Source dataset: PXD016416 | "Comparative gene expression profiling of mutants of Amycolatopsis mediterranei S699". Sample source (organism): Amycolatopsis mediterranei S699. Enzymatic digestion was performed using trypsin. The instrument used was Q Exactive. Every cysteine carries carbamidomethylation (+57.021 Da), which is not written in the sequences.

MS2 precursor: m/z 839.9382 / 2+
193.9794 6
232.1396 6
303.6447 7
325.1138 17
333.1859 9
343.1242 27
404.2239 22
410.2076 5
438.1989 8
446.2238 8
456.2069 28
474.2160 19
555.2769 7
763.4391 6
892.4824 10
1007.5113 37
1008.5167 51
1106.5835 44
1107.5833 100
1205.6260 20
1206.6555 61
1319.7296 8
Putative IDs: {"DGSTLVVDEFLVATGR": 0.99}
Chemical formula: C73H119N19O26 | Mass error: +2.7 ppm | Bond coverage: 8 of 15 | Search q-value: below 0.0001 | Protein: Dihydrolipoamide dehydrogenase (RAM_10650, A0A9R0U7K6) | Stretches of unproven order: D1-L5, F10-V12, G15-R16
Matched peaks:
- 232.1396: y2
- 333.1859: y3
- 343.1242: b4-H2O
- 404.2239: y4
- 446.2238: a5
- 456.2069: b5-H2O
- 474.2160: b5
- 555.2769: b6-H2O
- 763.4391: y7
- 892.4824: y8
- 1007.5113: y9
- 1106.5835: y10